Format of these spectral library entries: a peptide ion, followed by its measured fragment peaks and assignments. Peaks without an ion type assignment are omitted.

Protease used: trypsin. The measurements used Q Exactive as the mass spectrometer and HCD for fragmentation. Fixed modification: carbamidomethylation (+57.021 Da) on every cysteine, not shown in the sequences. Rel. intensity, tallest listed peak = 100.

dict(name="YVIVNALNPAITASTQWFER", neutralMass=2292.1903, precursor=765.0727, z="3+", mz=[159.0913,169.0968,173.0917,175.1186,185.1645,186.0868,197.1281,212.1026,213.1593,214.1182,215.1385,228.1339,230.1130,235.1436,263.1384,282.1806,283.1393,285.1551,299.1707,304.1608,327.2021,376.2221,396.2235,398.2390,413.2137,451.2295,475.2916,589.3336,637.3079,643.3421,660.3700,773.4552,866.4132,870.4698,887.4969,953.4447,1024.4824,1055.5858,1107.5231,1125.5303,1238.6145,1406.7046], i=[13,24,8,32,14,9,9,13,10,11,9,10,7,92,89,10,8,14,19,14,11,37,7,14,10,21,8,7,36,8,23,11,32,16,36,90,52,9,8,100,46,23], assignment=["imm W","int PA","int TA","y1","int VI-28","int NA","int IT-18","int NP","int VI","int VN","int IT","int LN","int TQ","a2","b2","int PAI","int NPA","int VNA","int NAL","y2","int IVN","b3","int ALNP","int IVNA","int NALN","y3","b4","b5","y4","b6-17","b6","b7","y6","b8-17","b8","y7","y8","b10","y9-18","y9","y10","y12"])
Match confidence: 99%

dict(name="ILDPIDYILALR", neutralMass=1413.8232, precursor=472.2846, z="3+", mz=[136.0755,157.1334,158.0920,175.1187,185.1280,199.1802,213.0871,227.1748,229.1177,271.1758,279.0967,288.2021,326.1703,359.2392,411.2594,439.2534,441.1962,489.2325,585.4075,667.3652,748.4696,830.4247,863.4959], i=[100,14,12,42,7,33,6,16,6,4,12,14,60,40,5,5,14,18,21,5,6,17,13], assignment=["imm Y","int LA-28","y1-17","y1","int LA","a2","int DP","b2","int LD","y2-17","int DY","y2","int LDP","y3","a4","b4","int DPID","int PIDY","y5","b6","y6","b7","y7"])
Match confidence: 90%

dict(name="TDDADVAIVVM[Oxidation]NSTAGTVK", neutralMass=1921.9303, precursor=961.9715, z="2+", mz=[147.1125,187.0710,187.1074,189.0867,215.1023,217.0815,231.0608,246.1808,284.1963,286.1393,302.0977,314.0974,332.1082,347.2279,357.1760,385.1345,401.1656,403.1449,404.2497,417.1244,475.2867,500.1617,518.1723,576.3343,589.2468,599.2302,617.2404,660.2823,663.3654,670.2664,688.2767,777.4086,783.3508,801.3614,860.4484,900.4294,924.4433,959.5150,1023.5125,1058.5823,1122.5808,1171.6665,1235.6648,1242.7037,1306.7020,1341.7731,1405.7710], i=[15,13,8,13,10,34,10,11,13,27,52,13,74,8,13,17,19,30,33,34,28,51,99,22,15,24,36,8,21,36,60,35,9,23,25,8,42,59,74,75,100,46,57,60,62,11,10], assignment=["y1","int DA","int DV-28","a2","int DV","b2","int DD","y2","int VAI","int ADV","int DDA","b3-18","b3","y3","int ADVA","b4-18","int DADV","b4","y4","int DDAD","y5","b5-18","b5","y6","a6","b6-18","b6","a7","y7","b7-18","b7","y8","b8-18","b8","y9-64","b9","y9","y10-64","y10","y11-64","y11","y12-64","y12","y13-64","y13","y14-64","y14"])
Match confidence: 99%

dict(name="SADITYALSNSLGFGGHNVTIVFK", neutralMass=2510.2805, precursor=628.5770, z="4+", mz=[173.1281,177.1018,185.1283,187.1436,201.1230,202.0818,205.0968,207.1124,215.1386,229.1179,235.1072,237.1229,258.1447,265.1176,271.1031,274.1028,276.1691,289.1133,294.1806,312.1547,315.1653,330.1650,336.1551,348.1907,393.2486,470.2245,488.2337,536.3032,607.3802,609.8344,633.2834,638.3448,694.8857,704.3202,722.3327,738.4048,795.4265,820.4915,830.4319,838.9393,1071.5942,1275.6812], i=[37,11,18,13,77,40,13,24,19,32,22,48,10,34,24,97,15,15,100,22,11,18,29,10,39,18,13,20,20,22,17,96,28,22,24,19,11,21,11,23,30,27], assignment=["int LS-28","int GF-28","int AL","int IT-28","int LS","int SN","int GF","int YA-28","int IT","int DI","int YA","int TY-28","int SLG","int TY","int SNS-18","b3","y2-18","int SNS","y2","int DIT-18","int LSN","int DIT","int TYA","int YAL","y3","b5-18","b5","y10^2","y5","y11^2","b6-18","y12^2","y13^2","b7-18","b7","y14^2","y15^2","y7","y16-17^2","y16^2","y10","y12"])
Match confidence: 99%

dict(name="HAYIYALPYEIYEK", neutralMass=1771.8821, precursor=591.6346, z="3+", mz=[129.1022,130.0862,136.0755,147.1125,181.1081,209.1030,215.1388,233.1281,235.1073,243.1339,249.1592,258.1443,261.1229,265.1177,276.1552,277.1538,293.1127,348.1918,354.1555,372.1661,390.1653,406.1964,439.2180,457.2549,471.2336,485.2501,503.2496,552.3019,620.3179,648.3130,663.3326,666.3119,681.3443,691.3554,719.3497,795.3510,804.4389,832.4354,844.4083,941.4600], i=[22,20,98,35,16,61,8,64,11,7,9,17,42,8,16,11,37,10,41,61,93,18,52,19,52,77,37,29,19,70,8,14,30,30,100,10,7,12,48,98], assignment=["y1-18","y1-17","imm Y","y1","a2","b2","int EI-28","int PY-28","int AY","int EI","int YI-28","y2-18","int PY","int YE-28","y2","int YI","int YE","int AYI","b3-18","b3","int PYE","int YEI","y3","a4","y7^2","b4","int LPYE","y4","a5","b5","y5-18","int PYEIY","y5","a6","b6","int PYEIYE","a7","b7","y6","y7"])
Match confidence: 99%